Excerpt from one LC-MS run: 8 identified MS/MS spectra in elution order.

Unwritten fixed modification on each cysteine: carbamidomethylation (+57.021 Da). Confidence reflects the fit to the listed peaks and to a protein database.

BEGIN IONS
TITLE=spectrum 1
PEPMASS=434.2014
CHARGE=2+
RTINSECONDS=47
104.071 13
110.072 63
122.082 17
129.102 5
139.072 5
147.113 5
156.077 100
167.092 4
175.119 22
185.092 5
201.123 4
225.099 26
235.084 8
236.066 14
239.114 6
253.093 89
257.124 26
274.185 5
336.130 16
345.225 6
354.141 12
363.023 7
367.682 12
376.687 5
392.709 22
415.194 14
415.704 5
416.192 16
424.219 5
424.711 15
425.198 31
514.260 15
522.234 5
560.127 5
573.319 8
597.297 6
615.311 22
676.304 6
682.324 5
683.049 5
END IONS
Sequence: DHTVSATH
Reliability: secure, 99%
Precursor mass error: +0.0 ppm
Organism: Marchantia polymorpha
Annotated peaks: y1+ +H at 156.077; y2+ +T at 257.124; y4+ +SA at 415.194; y5+ +V at 514.260; y6+ +T at 615.311; y7++ +H at 376.687; b2+ +DH at 253.093; b3+ +T at 354.141; y2-H2O+ at 239.114; y6-H2O+ at 597.297; y7-H2O++ at 367.682; b2-H2O+ at 235.084; b3-H2O+ at 336.130; b5-H2O+ at 522.234; a2+ at 225.099; precursor-H2O++ at 425.198; int TV at 201.123; imm(H) at 110.072

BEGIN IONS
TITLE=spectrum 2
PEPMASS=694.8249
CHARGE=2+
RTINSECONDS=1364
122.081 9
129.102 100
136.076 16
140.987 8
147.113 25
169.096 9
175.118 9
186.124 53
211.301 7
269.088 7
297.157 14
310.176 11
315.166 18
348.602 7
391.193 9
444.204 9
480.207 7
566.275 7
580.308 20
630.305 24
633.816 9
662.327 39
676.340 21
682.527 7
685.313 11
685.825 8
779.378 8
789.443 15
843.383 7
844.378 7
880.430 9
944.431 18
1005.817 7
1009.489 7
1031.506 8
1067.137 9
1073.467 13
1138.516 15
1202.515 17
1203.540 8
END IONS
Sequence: GKEETGESM[Oxidation]LYK selected as M+1
Reliability: secure, 99%
Organism: Marchantia polymorpha
Annotated peaks: y1+ +K at 147.113; y2+ +Y at 310.176; y7+ at 843.383; y8+ +T at 944.431; y9+ +E at 1073.467; y10+ +E at 1202.515; b2+ +GK at 186.124; b3+ +E at 315.166; b4+ +E at 444.204; y1-H2O+ at 129.102; y8-CH4SO+ at 880.430; y10-CH4SO+ at 1138.516; b2-NH3+ at 169.096; b3-H2O+ at 297.157; precursor-H2O++ at 685.313; imm(Y) at 136.076

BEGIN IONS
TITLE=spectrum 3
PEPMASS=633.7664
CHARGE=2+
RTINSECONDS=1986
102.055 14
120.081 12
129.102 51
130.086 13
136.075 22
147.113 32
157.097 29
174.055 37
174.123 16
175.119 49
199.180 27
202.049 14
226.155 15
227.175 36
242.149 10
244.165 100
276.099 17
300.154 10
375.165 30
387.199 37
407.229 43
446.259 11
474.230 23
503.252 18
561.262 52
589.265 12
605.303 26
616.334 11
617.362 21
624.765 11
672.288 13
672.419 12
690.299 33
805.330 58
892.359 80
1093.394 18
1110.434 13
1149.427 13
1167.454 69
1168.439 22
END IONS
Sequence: VGW[Dioxidation]SDESSPDR
Reliability: probable, 90%
Precursor mass error: +1.8 ppm
Organism: Marchantia polymorpha
Annotated peaks: y1+ +R at 175.119; y3+ +PD at 387.199; y4+ +S at 474.230; y5+ +S at 561.262; y6+ +E at 690.299; y7+ +D at 805.330; y8+ +S at 892.359; y9+ +W[Dioxidation] at 1110.434; y10+ +G at 1167.454; b2+ +VG at 157.097; b3+ +W[Dioxidation] at 375.165; y6-H2O+ at 672.288; y9-NH3+ at 1093.394; a2+ at 129.102; precursor-H2O++ at 624.765; int GW[Dioxidation] at 276.099; imm(E) at 102.055

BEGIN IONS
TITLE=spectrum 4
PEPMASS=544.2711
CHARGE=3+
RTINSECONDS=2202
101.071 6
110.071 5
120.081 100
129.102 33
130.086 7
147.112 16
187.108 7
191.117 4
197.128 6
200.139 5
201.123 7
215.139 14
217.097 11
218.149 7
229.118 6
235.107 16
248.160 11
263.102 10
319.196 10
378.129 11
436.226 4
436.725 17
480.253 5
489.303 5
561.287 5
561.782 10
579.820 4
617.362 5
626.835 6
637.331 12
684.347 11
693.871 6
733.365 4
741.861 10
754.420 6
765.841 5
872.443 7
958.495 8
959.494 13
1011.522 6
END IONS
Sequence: FDDLQEQHQAVATK selected as M+1
Reliability: probable, 90%
Organism: Marchantia polymorpha
Annotated peaks: y1+ +K at 147.112; y2+ +T at 248.160; y3+ +A at 319.196; y5+ +AV at 489.303; y6+ +Q at 617.362; y7+ +H at 754.420; y9+ +EQ at 1011.522; y11++ +LQ at 626.835; y12++ +D at 684.347; y13++ +D at 741.861; b2+ +FD at 263.102; b3+ +D at 378.129; y1-H2O+ at 129.102; y1-NH3+ at 130.086; y4-NH3++ at 201.123; y10-H2O++ at 561.287; y10-NH3++ at 561.782; a2+ at 235.107; int DL at 229.118; imm(Q) at 101.071; imm(H) at 110.071; imm(F) at 120.081

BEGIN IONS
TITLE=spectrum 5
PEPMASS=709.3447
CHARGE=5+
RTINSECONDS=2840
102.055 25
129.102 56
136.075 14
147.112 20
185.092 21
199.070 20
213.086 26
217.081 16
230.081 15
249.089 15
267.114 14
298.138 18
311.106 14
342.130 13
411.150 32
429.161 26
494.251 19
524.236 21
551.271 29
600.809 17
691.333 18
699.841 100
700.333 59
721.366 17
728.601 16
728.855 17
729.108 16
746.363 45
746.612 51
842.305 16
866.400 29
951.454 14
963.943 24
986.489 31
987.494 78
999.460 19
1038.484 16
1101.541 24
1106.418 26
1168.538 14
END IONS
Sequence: ETESIASVKPSAATATAGEDKEAASTSTETEESKK selected as M+1
Reliability: probable, 90%
Organism: Marchantia polymorpha
Annotated peaks: y1+ +K at 147.112; y6+ at 721.366; y8+ +TE at 951.454; y9+ +S at 1038.484; y18++ at 963.943; y19++ +A at 999.460; y20+++ +T at 700.333; y26+++ at 866.400; b12++ at 600.809; y1-H2O+ at 129.102; b2-H2O+ at 213.086; b3-H2O+ at 342.130; b4-H2O+ at 429.161; a1+ at 102.055

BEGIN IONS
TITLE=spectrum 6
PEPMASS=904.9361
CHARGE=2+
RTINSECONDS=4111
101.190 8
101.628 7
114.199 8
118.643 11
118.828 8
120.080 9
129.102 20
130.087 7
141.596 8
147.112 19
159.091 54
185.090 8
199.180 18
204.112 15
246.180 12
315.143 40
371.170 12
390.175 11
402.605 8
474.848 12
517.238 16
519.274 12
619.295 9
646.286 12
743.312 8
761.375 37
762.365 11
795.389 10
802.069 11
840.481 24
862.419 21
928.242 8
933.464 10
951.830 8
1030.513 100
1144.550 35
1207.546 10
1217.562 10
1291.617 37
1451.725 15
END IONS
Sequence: TTWQFNPATGGQGTDVK selected as M+1
Reliability: secure, 99%
Organism: Marchantia polymorpha
Annotated peaks: y1+ +K at 147.112; y2+ +V at 246.180; y5+ +GTD at 519.274; y8+ +GGQ at 761.375; y9+ +T at 862.419; y10+ +A at 933.464; y11+ +P at 1030.513; y12+ +N at 1144.550; y13+ +F at 1291.617; b4+ at 517.238; y1-H2O+ at 129.102; y1-NH3+ at 130.087; b2-H2O+ at 185.090; b3-H2O+ at 371.170; b5-H2O+ at 646.286; int WQ at 315.143; int QFN at 390.175; imm(F) at 120.080; imm(W) at 159.091

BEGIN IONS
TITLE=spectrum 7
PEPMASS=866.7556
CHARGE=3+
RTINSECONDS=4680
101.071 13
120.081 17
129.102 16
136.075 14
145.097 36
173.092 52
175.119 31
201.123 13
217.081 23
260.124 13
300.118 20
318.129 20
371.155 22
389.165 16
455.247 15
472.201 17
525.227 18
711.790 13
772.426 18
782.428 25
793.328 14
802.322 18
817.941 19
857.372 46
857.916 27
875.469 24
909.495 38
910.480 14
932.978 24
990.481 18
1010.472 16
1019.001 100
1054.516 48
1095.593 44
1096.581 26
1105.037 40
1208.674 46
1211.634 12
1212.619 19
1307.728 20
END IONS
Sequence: TASETAGDDDAANAVISVHEANGLLR selected as M+1
Reliability: secure, 99%
Annotated peaks: y1+ +R at 175.119; y7+ at 772.426; y8+ +H at 909.495; y8++ at 455.247; y10+ +SV at 1095.593; y11+ +I at 1208.674; y12+ +V at 1307.728; y15++ +ANA at 782.428; y16++ +A at 817.941; y17++ +D at 875.469; y18++ +D at 932.978; y19++ +D at 990.481; y20++ +G at 1019.001; y21++ +A at 1054.516; y22++ +T at 1105.037; b2+ +TA at 173.092; b3+ +S at 260.124; b4+ +E at 389.165; y20-NH3++ at 1010.472; b4-H2O+ at 371.155; b5-H2O+ at 472.201; a2+ at 145.097; int IS at 201.123; int SE at 217.081; int SET-H2O at 300.118; int SET at 318.129

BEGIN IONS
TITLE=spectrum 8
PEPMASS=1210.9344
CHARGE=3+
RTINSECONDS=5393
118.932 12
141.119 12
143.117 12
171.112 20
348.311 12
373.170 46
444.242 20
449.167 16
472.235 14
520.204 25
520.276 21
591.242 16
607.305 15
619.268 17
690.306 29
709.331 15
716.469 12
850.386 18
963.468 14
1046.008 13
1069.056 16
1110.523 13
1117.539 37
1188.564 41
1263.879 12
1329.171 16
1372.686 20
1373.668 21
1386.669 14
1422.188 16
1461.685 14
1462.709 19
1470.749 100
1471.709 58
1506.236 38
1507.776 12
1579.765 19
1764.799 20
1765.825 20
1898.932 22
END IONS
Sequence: AVSDVM[Oxidation]APVSGEILEINDTLKNEPGAINESPFEK selected as M+1
Reliability: probable, 90%
Organism: Marchantia polymorpha
Annotated peaks: y4+ at 520.276; y5+ +S at 607.305; y7+ +NE at 850.386; y8+ +I at 963.468; y11+ +PGA at 1188.564; y24++ at 1329.171; y25++ +S at 1372.686; y26++ +V at 1422.188; y27++ +P at 1470.749; y28++ +A at 1506.236; y29++ +M[Oxidation] at 1579.765; b2+ +AV at 171.112; b4+ +SD at 373.170; b5+ +V at 472.235; b6+ +M[Oxidation] at 619.268; b7+ +A at 690.306; a2+ at 143.117; a5+ at 444.242; int SDVM[Oxidation] at 449.167

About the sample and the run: Taxonomy: Marchantia polymorpha. Recorded for this sample: run type: fraction series; material: thallus with rhizoids; pooled conditions: Tak-1, Tak-2, Mpfer-1, Mpmri-1; extract: strong cation exchange fractionation; fraction: SCX fraction 6. For digestion, trypsin was used. MS/MS on Q Exactive Plus, fragmentation by HCD.